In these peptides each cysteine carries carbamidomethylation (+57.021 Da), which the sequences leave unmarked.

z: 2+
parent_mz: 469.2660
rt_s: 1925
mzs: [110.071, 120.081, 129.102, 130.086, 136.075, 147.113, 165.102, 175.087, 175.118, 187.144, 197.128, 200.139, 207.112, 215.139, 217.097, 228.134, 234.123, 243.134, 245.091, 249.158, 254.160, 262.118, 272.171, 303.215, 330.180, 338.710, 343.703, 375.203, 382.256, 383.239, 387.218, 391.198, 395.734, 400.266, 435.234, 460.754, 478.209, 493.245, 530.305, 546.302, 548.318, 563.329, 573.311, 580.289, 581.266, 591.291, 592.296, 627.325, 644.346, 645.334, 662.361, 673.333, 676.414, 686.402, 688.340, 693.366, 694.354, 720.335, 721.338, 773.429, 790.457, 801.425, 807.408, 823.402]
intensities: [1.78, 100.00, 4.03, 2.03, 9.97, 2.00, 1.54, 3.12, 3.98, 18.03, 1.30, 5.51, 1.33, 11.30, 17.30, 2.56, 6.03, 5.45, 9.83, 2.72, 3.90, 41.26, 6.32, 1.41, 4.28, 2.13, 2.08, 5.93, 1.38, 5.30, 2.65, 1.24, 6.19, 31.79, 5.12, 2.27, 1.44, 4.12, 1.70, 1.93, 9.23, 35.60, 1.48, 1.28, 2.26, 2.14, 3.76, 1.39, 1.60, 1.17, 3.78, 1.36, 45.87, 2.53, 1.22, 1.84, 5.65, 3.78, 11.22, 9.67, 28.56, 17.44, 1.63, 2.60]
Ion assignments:
120.08	imm F
129.10	y1-H2O
130.09	y1-NH3
136.08	imm Y
147.11	y1
200.14	NL-CO internal
228.13	NL internal
234.12	a2
245.09	b2-NH3
254.16	PR internal
262.12	b2
303.22	y2
338.71	y5^2
375.20	b3
382.26	y3-H2O
383.24	y3-NH3
387.22	y6-NH3^2
391.20	NLY internal
395.73	y6^2
400.27	y3
460.75	precursor-NH3^2
530.31	LYPR internal
546.30	y4-NH3
563.33	y4
676.41	y5
773.43	y6-NH3
790.46	y6
Sequence: FNLYPRK 99%
PTMs: none
Molecular formula: C45H68N12O10
Theoretical neutral mass: 936.5181 Da
Precursor error: -0.7 ppm
Bonds covered: 6 of 6
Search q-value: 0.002
Observed mass: 936.517 Da
Peptide ends: one end was not made by the enzyme

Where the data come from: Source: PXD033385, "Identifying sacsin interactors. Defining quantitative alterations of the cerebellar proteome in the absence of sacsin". The study covers Homo sapiens and Mus musculus. Recorded for this sample: strain: C57BL/6; material: cerebellum; genotype: Sacs knockout; extract: whole tissue lysate (8 M urea); method: Orbitrap Exploris 480. Digest: trypsin. Fragmentation technique: HCD.